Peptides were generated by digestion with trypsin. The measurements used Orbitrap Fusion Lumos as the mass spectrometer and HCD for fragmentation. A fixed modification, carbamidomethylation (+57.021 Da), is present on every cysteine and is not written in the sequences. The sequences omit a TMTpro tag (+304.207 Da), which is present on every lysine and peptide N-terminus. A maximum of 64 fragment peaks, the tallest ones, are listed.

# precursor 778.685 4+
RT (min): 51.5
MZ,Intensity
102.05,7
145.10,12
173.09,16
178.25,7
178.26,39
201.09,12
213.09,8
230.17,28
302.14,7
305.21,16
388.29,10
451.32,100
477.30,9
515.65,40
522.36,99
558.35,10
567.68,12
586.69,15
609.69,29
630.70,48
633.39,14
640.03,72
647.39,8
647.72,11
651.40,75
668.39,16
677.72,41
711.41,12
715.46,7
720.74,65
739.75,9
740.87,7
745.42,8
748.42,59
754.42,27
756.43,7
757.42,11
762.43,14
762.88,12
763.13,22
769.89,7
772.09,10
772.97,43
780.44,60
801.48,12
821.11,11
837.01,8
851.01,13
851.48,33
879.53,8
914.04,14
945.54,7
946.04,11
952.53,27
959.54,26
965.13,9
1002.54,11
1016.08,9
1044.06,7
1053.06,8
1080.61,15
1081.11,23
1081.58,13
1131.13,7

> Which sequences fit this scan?
1. KKMEDGVGCLETAEEAK	0.99

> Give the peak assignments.
immonium E 102.05, int(TA-CO) 145.10, int(TA) 173.09, int(AE) 201.09, int(ETA) 302.14, whole tag 305.21, y1+ 451.32, b4+++ 477.30, b5+++ 515.65, y2+ 522.36, b7+++ 567.68, b8+++ 586.69, y3-H2O+ 633.39, b9+++ 640.03, y3+ 651.40, b10+++ 677.72, b4++ 715.46, b11+++ 720.74, b12+++ 754.42, y4-H2O+ 762.43, b5++ 772.97, y4+ 780.44, b6++ 801.48, b14+++ 821.11, b7++ 851.01, y5+ 851.48, b8++ 879.53, y6+ 952.53, b9++ 959.54, b10++ 1016.08, b11++ 1080.61, b11++ isotope 1081.11, y7+ 1081.58, b12++ 1131.13

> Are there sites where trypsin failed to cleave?
The missed-cleavage count is 2, with no cut after K1 and K2.

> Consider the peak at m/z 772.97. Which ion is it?
Ion: b5++. m/z: 772.97. Corresponds to the first 5 residues (KKMED), charge 2+.